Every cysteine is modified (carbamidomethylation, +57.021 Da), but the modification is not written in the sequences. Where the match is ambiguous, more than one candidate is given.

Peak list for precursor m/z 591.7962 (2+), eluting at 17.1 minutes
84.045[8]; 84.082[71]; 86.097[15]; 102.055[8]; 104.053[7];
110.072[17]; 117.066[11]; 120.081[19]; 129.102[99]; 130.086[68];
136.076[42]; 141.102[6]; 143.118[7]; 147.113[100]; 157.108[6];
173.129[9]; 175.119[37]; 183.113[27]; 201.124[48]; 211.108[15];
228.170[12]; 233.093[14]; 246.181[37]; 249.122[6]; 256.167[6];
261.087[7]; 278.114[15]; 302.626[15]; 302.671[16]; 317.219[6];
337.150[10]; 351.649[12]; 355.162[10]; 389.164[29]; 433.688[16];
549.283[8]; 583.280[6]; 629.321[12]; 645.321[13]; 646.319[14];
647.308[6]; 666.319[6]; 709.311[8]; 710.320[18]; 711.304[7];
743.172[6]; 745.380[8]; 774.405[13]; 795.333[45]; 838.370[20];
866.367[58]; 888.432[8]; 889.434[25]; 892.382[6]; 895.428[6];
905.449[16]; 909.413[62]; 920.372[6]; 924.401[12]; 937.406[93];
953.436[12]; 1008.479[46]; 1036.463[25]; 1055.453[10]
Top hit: RMMMTSGAAVK (high)
Mods: none; Error: +5.0 ppm; Bond coverage: 4 of 10; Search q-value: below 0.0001; Taxon: Echinococcus multilocularis; Order not shown by the fragments: R1-G7
Fragment ions: 84.082 is immonium K-NH3, 104.053 is immonium M, 129.102 is y1-H2O, 130.086 is y1-NH3, 147.113 is y1, 228.170 is y2-H2O, 246.181 is y2, 317.219 is y3, 389.164 is b7-H2O²⁺, 433.688 is b8²⁺, 583.280 is parent-NH3²⁺, 795.333 is b7, 838.370 is a8, 866.367 is b8, 909.413 is a9, 920.372 is b9-NH3, 937.406 is b9

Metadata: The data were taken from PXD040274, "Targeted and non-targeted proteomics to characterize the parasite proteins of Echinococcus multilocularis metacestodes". The sample is from Echinococcus multilocularis. The sample: material: metacestode vesicle tissue; method: nanoLC C18, Q Exactive, data-dependent label-free. Cleavage enzyme: trypsin. Fragmentation method: HCD.